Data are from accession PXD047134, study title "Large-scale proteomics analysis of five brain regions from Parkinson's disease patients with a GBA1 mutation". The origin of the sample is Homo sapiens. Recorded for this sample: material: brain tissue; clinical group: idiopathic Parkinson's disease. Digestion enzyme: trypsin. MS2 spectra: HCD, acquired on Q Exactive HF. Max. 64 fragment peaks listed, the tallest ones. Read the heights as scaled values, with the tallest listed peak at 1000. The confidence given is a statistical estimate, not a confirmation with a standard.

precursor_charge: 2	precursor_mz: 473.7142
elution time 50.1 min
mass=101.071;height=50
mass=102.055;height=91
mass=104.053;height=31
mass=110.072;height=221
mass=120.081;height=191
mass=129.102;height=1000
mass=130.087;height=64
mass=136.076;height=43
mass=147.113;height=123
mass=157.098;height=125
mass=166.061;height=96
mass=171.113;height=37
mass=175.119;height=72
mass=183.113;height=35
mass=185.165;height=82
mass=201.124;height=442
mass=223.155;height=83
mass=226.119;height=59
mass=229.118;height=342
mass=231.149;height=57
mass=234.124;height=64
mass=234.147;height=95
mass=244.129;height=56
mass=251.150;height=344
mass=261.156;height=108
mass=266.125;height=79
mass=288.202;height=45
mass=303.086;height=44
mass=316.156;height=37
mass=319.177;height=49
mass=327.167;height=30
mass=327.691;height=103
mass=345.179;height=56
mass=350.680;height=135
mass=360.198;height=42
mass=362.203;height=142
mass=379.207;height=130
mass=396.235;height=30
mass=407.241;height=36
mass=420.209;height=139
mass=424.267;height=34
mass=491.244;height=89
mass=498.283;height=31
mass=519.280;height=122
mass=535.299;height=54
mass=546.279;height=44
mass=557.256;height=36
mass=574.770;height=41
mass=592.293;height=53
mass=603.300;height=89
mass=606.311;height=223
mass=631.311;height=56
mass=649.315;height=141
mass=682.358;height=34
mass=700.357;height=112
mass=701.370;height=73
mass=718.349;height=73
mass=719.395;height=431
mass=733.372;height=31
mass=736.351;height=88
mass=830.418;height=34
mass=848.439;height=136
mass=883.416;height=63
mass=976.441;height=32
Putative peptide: MDPGWGQR
Match probability: 90%
Runners-up: n/a
Modified residues: none; Calculated monoisotopic mass: 945.4127 Da; Mass error: +1.2 ppm; Explained intensity: 8%; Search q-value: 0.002; Measured neutral mass: 945.414 Da
Labelled peaks: imm Q (101.071); imm M (104.053); y1 (175.119); y6++ (350.680); y3 (360.198); y4 (546.279); y5 (603.300); y6 (700.357)
Likely interfering peptide: GVLHQFSGTETNK [z=3] - y1 (147.113); b2 (157.098); y2 (261.156); y3 (362.203); b4 (407.241); y4 (491.244); b5 (535.299); y5 (592.293); y6 (649.315); y7 (736.351); y8 (883.416)